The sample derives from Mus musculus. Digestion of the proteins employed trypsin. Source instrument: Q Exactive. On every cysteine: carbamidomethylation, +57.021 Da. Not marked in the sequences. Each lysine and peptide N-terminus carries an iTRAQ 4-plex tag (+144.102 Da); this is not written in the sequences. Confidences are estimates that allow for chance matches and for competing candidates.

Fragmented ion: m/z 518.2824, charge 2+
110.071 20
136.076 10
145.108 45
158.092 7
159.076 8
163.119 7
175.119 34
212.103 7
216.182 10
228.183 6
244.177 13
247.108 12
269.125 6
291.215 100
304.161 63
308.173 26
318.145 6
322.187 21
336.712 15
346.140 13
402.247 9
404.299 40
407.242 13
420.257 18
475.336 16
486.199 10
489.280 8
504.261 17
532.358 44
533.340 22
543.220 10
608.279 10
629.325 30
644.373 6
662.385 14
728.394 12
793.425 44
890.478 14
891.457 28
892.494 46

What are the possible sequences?
YVPLDER
P(correct): 0.90

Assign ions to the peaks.
y2 = 304.161, intact tag = 145.108, y1 = 175.119, y5 = 629.325, b1 = 308.173, b2 = 407.242, y6 = 728.394, imm(Y) = 136.076, y1-17 = 158.092

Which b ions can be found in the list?
b1 and b2.

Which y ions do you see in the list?
y1, y2, y5 and y6.

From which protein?
Long-chain fatty acid transport protein 1 (Slc27a1, Q60714), residues 628 to 634.

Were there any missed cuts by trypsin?
Missed cleavages: none.